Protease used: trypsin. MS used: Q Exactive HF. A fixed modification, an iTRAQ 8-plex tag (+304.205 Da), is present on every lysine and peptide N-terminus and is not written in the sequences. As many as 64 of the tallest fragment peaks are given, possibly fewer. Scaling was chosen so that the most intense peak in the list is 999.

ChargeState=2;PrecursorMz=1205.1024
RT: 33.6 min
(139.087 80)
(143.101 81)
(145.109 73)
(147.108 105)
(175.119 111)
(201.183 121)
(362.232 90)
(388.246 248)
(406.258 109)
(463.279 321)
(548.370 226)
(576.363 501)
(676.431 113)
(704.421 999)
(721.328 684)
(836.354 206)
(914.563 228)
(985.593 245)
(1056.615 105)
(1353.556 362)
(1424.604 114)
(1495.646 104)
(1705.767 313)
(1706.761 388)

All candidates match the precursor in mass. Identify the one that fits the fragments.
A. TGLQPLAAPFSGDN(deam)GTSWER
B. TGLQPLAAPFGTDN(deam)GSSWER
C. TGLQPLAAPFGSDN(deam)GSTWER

Answer: B

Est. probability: 0.98
Fragment ions:
704.421  b4
721.328  y6
576.363  b3
1706.761  y16+i
1353.556  y12
463.279  b2
1705.767  y16
985.593  b7
914.563  b6
548.370  a3
836.354  y7
1424.604  y13
175.119  y1
406.258  b1
1056.615  b8
1495.646  y14